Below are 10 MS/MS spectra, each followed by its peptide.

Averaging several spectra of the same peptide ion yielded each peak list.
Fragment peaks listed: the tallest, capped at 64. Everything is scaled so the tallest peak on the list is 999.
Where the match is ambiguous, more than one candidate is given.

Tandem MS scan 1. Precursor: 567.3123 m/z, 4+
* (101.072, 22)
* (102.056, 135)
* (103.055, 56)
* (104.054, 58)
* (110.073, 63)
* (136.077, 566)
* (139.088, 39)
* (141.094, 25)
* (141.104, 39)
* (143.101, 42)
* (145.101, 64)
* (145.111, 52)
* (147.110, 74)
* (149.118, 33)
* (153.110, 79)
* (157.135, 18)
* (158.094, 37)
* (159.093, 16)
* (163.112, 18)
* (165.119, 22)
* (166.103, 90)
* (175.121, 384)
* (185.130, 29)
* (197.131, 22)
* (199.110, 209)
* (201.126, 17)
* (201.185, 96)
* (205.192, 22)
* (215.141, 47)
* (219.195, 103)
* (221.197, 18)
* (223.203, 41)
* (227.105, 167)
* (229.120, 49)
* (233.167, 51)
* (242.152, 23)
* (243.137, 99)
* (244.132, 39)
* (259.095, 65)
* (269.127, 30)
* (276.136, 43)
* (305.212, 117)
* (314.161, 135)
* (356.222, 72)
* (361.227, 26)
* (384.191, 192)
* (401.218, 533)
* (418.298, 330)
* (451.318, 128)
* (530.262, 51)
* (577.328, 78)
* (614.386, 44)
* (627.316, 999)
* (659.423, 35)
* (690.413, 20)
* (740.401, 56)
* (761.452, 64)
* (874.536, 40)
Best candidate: (itraq8)-ILELAGFLDSYIPEPER
Est. probability: 90%
Runners-up: none close
Ion assignments: E immonium at 102.056; Y immonium at 136.077; int. LA-28 at 157.135; y1-17 at 158.094; y1 at 175.121; int. LA at 185.130; int. PE-28 at 199.110; int. LD-28 at 201.126; int. LE-28 at 215.141; int. PE at 227.105; int. LD at 229.120; int. LAG at 242.152; int. LE at 243.137; int. AGF at 276.136; whole tag at 305.212; y5^2+ at 314.161; int. LEL at 356.222; y3-17 at 384.191; y3 at 401.218; b1 at 418.298; y4 at 530.262; y5 at 627.316; y6 at 740.401

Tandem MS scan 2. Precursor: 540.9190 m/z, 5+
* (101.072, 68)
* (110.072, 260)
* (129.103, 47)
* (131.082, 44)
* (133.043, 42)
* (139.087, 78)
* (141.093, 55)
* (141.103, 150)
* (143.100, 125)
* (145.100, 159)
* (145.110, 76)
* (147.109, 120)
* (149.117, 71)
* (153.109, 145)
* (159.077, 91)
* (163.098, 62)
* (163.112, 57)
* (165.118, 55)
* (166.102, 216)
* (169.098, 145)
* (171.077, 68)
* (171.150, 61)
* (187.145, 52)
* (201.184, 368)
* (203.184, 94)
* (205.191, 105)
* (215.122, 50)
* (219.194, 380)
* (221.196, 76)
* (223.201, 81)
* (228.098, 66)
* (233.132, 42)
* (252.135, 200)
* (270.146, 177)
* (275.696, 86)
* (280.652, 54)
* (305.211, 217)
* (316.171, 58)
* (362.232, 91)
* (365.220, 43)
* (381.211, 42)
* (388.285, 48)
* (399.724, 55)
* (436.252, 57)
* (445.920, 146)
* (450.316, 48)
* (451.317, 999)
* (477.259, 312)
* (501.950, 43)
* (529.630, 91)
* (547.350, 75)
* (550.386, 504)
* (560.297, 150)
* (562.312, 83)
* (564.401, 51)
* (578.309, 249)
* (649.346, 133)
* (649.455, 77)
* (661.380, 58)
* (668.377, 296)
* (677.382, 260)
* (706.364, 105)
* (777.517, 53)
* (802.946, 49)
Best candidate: (itraq8)-GDTAGTGGK(itraq8)PATLSTGAVVK(itraq8)
Est. probability: 99%
Runners-up: none close
Ion assignments: int. PAT-18 at 252.135; int. PAT at 270.146; y2^2+ at 275.696; whole tag at 305.211; b1 at 362.232; y1 at 451.317; b2 at 477.259; int. GGK(itraq8) at 547.350; y2 at 550.386; b3-18 at 560.297; b3 at 578.309; b4 at 649.346; y3 at 649.455; b9-18^2+ at 668.377; b9^2+ at 677.382; b5 at 706.364; y5 at 777.517; b12-18^2+ at 802.946

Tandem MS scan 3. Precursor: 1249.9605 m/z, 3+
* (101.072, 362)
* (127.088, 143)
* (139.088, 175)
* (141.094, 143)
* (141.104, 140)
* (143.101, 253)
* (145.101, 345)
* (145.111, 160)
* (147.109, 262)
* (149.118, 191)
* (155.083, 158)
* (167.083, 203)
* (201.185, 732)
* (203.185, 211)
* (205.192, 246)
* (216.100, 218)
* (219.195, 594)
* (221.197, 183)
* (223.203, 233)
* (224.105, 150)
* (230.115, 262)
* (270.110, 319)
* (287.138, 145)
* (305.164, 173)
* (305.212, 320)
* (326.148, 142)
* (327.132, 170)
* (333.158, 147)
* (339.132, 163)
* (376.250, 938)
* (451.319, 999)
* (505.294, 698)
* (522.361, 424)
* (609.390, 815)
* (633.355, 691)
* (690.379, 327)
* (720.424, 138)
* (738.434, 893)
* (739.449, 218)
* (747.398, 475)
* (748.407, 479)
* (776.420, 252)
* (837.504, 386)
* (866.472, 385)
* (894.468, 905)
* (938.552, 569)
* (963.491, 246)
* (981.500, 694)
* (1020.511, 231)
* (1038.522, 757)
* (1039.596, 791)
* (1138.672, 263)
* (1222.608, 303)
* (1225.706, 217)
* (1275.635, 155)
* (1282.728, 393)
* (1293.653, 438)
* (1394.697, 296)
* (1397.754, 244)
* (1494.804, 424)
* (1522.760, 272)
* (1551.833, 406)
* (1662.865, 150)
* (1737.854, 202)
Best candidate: (itraq8)-AEQGGFSGPSATQSQAGGFQGPNGSVTTVESAK(itraq8)
Est. probability: 99%
Runners-up: none close
Ion assignments: Q immonium at 101.072; int. GP-28 at 127.088; int. GP at 155.083; int. QS at 216.100; int. TQ at 230.115; int. SQA at 287.138; whole tag at 305.212; int. GPNG at 326.148; int. GFQ at 333.158; b1 at 376.250; y1 at 451.319; b2 at 505.294; y2 at 522.361; y3 at 609.390; b3 at 633.355; b4 at 690.379; y4-18 at 720.424; y4 at 738.434; y4 isotope at 739.449; b5 at 747.398; y5 at 837.504; a6 at 866.472; b6 at 894.468; y6 at 938.552; b7-18 at 963.491; b7 at 981.500; b8-18 at 1020.511; b8 at 1038.522; y7 at 1039.596; y8 at 1138.672; b10 at 1222.608; y9 at 1225.706; b11-18 at 1275.635; y10 at 1282.728; b11 at 1293.653; b12 at 1394.697; b13 at 1522.760; b15 at 1737.854

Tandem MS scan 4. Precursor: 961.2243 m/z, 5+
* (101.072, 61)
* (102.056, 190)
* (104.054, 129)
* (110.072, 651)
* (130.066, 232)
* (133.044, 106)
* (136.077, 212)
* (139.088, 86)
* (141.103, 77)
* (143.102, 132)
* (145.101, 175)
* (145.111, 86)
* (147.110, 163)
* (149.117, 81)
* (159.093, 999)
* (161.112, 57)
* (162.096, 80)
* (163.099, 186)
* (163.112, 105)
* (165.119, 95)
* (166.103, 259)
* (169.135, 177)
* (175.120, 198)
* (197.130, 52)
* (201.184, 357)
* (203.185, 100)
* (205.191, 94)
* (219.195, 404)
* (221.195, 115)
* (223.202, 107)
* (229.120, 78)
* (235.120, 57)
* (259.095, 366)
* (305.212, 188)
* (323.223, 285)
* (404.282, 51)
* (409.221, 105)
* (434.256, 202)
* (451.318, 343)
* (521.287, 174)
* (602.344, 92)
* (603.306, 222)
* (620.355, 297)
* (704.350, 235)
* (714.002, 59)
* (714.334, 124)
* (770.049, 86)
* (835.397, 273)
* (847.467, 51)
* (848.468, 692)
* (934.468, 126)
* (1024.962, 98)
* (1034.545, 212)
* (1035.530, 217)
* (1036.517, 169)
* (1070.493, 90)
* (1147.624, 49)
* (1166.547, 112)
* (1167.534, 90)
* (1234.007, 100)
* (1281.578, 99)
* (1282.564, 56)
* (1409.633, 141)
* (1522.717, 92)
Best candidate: (itraq8)-ESVVEWLMTNHPHDC(cam)PVC(cam)EEGGN(deam)C(cam)HLQDMTVMTGHSFR
Est. probability: 90%
Runners-up: (itraq8)-ESVVEWLMTN(deam)HPHDC(cam)PVC(cam)EEGGNC(cam)HLQDMTVMTGHSFR, probability 5%
The fragments leave the site open.
Ion assignments for the leading candidate: Q immonium at 101.072; E immonium at 102.056; M immonium at 104.054; H immonium at 110.072; C(cam) immonium at 133.044; W immonium at 159.093; int. PV-28 at 169.135; y1 at 175.120; int. PV at 197.130; int. VE at 229.120; int. HP at 235.120; int. EE at 259.095; whole tag at 305.212; y3 at 409.221; b1 at 434.256; b2 at 521.287; b3-18 at 602.344; y5 at 603.306; b3 at 620.355; y6 at 704.350; b15^3+ at 714.002; b15^3+ isotope at 714.334; y7 at 835.397; b5 at 848.468; y8 at 934.468; b6 at 1034.545; b15^2+ at 1070.493; b7 at 1147.624; y10 at 1166.547; y10 isotope at 1167.534; y21^2+ at 1234.007; y11 at 1281.578; y11 isotope at 1282.564; y12 at 1409.633; y13 at 1522.717

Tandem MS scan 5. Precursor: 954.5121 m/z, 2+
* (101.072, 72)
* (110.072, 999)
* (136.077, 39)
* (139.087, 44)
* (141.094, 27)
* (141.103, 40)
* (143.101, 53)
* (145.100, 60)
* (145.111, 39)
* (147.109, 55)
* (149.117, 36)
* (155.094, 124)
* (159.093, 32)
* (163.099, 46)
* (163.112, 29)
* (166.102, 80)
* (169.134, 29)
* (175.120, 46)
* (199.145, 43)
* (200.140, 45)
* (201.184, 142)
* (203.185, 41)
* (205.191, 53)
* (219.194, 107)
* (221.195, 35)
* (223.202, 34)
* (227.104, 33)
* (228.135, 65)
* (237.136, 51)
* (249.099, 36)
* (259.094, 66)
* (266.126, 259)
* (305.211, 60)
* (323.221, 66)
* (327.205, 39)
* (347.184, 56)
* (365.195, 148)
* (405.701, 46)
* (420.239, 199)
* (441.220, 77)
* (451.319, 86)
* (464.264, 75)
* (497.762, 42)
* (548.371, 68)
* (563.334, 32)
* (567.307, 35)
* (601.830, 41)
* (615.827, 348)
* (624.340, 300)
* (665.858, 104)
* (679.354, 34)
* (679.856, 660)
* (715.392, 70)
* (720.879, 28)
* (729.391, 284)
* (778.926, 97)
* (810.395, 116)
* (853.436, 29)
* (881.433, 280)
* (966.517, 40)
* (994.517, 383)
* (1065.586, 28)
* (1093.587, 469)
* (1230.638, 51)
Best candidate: (itraq8)-DFNEALVHQVVVAY
Est. probability: 99%
Runners-up: none close
Ion assignments: Q immonium at 101.072; H immonium at 110.072; Y immonium at 136.077; int. VV at 199.145; int. QV-28 at 200.140; int. QV at 228.135; int. VH at 237.136; int. HQ at 266.126; whole tag at 305.211; int. QVV at 327.205; int. VHQ at 365.195; b1 at 420.239; int. VHQV at 464.264; b2 at 567.307; b8^2+ at 615.827; b9^2+ at 679.856; b10-17^2+ at 720.879; b10^2+ at 729.391; b11^2+ at 778.926; b4 at 810.395; a5 at 853.436; b5 at 881.433; a6 at 966.517; b6 at 994.517; a7 at 1065.586; b7 at 1093.587; b8 at 1230.638

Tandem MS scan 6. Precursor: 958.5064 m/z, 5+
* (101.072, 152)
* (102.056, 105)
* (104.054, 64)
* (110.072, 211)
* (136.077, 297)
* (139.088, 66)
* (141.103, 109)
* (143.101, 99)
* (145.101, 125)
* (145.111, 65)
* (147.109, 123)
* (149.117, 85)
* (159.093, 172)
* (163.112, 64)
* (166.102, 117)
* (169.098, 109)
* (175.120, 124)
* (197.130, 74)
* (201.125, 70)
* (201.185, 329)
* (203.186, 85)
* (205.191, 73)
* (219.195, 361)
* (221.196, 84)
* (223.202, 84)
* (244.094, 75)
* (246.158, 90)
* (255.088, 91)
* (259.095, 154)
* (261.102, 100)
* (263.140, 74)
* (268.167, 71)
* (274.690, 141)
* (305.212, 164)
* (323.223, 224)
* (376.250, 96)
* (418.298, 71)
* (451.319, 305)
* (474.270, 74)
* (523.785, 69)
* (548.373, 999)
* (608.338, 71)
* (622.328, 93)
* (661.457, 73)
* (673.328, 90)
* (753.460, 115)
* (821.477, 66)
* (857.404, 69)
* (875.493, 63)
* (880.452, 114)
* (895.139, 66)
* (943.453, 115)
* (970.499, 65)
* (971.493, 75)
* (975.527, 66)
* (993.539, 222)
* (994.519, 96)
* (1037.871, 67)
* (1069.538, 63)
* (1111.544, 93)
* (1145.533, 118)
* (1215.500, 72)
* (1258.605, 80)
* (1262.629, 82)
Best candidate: (itraq8)-AMTPVAWWMLHEETVYK(itraq8)GGDTVTLN(deam)ETDLTQIPK(itraq8)
Est. probability: 90%
Runners-up: none close
Ion assignments: Q immonium at 101.072; E immonium at 102.056; M immonium at 104.054; H immonium at 110.072; Y immonium at 136.077; W immonium at 159.093; int. PVA at 268.167; y2^2+ at 274.690; whole tag at 305.212; b1 at 376.250; y1 at 451.319; y2 at 548.373; b3 at 608.338; y3 at 661.457; b6 at 875.493; b22^3+ at 1037.871; b28^3+ at 1262.629

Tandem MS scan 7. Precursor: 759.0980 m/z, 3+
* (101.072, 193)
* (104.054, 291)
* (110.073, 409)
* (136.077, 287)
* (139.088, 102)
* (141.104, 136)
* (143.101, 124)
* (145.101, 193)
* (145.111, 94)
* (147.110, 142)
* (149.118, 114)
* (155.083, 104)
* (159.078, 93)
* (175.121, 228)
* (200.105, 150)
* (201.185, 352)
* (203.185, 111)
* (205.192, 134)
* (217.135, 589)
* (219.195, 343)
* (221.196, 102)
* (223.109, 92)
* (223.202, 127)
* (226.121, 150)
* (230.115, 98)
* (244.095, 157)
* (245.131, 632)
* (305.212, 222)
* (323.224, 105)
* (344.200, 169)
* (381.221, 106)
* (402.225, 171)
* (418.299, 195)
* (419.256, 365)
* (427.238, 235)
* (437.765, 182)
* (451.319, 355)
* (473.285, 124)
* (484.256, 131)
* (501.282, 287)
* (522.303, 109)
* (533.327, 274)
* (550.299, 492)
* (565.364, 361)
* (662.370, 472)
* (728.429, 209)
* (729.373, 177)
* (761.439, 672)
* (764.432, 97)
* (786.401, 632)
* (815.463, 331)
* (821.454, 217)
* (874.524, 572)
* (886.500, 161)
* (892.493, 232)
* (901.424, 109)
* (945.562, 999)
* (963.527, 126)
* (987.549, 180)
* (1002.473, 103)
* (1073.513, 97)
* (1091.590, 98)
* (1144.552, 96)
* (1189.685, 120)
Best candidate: (itraq8)-IDEVLAPFVTASYNK(itraq8)
Est. probability: 99%
Runners-up: none close
Ion assignments: Y immonium at 136.077; whole tag at 305.212; int. PFV at 344.200; b1 at 418.299; y1 at 451.319; b2 at 533.327; y2 at 565.364; b3 at 662.370; y3 at 728.429; b4 at 761.439; y4 at 815.463; b5 at 874.524; y5 at 886.500; b6 at 945.562; y6 at 987.549; b8 at 1189.685

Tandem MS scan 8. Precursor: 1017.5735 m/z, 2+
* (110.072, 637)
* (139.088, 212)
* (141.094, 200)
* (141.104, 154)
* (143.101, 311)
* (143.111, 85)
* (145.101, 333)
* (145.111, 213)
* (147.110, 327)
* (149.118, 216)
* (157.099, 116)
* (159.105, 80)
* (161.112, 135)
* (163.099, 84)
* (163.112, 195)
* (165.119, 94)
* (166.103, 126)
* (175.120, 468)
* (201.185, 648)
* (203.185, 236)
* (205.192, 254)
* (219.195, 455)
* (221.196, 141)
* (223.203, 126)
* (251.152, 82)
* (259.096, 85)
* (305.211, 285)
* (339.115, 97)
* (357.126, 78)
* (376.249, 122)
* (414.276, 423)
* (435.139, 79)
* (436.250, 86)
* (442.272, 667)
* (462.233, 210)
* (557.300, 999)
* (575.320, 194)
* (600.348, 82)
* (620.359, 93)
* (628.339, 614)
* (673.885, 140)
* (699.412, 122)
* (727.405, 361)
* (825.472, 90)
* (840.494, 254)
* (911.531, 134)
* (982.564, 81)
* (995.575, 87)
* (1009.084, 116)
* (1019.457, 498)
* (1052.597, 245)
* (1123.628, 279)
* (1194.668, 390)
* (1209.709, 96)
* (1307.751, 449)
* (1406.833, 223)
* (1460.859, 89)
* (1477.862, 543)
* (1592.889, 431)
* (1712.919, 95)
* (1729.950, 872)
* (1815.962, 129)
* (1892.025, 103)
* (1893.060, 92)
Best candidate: (itraq8)-HDAVLAAGGLHIIGTER
Est. probability: 99%
Runners-up: none close
Ion assignments: H immonium at 110.072; y1 at 175.120; int. LH at 251.152; whole tag at 305.211; a1 at 414.276; b1 at 442.272; y4 at 462.233; b2 at 557.300; y5 at 575.320; a3 at 600.348; b3 at 628.339; b11^2+ at 673.885; a4 at 699.412; b4 at 727.405; y7 at 825.472; b5 at 840.494; b6 at 911.531; b7 at 982.564; y9 at 995.575; parent-17^2+ at 1009.084; y10 at 1052.597; y11 at 1123.628; y12 at 1194.668; b10 at 1209.709; y13 at 1307.751; y14 at 1406.833; y15-17 at 1460.859; y15 at 1477.862; y16 at 1592.889

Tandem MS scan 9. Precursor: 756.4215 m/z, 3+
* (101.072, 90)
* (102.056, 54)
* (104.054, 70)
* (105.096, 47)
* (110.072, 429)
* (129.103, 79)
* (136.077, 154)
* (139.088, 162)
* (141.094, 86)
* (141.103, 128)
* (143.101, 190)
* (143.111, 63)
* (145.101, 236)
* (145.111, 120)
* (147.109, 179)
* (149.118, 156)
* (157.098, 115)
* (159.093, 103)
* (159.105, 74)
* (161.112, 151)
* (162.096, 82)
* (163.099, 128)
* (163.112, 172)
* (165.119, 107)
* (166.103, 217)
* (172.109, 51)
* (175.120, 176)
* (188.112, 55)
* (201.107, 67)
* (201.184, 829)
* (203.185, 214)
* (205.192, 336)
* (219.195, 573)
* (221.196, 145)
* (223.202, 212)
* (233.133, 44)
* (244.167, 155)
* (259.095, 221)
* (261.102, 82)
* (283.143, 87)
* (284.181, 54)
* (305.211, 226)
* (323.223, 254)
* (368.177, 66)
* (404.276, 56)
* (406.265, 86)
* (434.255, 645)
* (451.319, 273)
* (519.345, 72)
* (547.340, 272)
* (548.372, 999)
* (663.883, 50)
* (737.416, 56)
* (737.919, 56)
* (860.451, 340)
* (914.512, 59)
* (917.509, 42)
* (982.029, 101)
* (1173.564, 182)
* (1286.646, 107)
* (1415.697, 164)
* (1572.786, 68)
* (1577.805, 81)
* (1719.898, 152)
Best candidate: (itraq8)-EIPMRPGQLFMDPK(itraq8)
Est. probability: 90%
Runners-up: none close
Ion assignments: Q immonium at 101.072; E immonium at 102.056; M immonium at 104.054; int. PGQ at 283.143; whole tag at 305.211; a1 at 406.265; b1 at 434.255; y1 at 451.319; a2 at 519.345; b2 at 547.340; y2 at 548.372; b9^2+ at 663.883; b10^2+ at 737.416; y10-18^2+ at 737.919; b12^2+ at 860.451; b5-17 at 914.512; y13^2+ at 917.509; b12 at 1719.898

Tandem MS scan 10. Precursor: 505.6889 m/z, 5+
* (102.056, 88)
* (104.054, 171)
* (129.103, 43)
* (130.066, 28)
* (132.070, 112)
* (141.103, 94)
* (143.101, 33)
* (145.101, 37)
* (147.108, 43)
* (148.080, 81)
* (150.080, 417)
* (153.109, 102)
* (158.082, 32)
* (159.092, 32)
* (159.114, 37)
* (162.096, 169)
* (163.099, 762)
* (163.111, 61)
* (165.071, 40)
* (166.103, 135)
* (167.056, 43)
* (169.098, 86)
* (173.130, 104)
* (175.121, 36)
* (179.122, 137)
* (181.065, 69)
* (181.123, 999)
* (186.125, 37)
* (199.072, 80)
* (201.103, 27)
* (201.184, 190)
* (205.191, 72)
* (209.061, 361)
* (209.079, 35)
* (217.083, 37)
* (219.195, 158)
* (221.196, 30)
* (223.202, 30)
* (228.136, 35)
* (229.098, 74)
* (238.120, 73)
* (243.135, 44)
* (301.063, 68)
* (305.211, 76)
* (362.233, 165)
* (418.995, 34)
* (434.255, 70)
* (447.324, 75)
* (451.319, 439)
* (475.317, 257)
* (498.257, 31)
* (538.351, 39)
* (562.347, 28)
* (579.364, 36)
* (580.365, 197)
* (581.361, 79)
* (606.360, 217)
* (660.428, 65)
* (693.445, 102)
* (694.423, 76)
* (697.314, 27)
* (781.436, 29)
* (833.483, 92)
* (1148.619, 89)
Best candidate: (itraq8)-GLMLNVTDPASIESVLEK(itraq8)
Est. probability: 90%
Runners-up: none close
Ion assignments: E immonium at 102.056; M immonium at 104.054; whole tag at 305.211; b1 at 362.233; a2 at 447.324; y1 at 451.319; b2 at 475.317; int. PASIE at 498.257; y2-18 at 562.347; y2 at 580.365; y2 isotope at 581.361; b3 at 606.360; y3 at 693.445; b5 at 833.483; b8 at 1148.619

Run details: Species sampled: Escherichia coli. Which fragmentation method? HCD.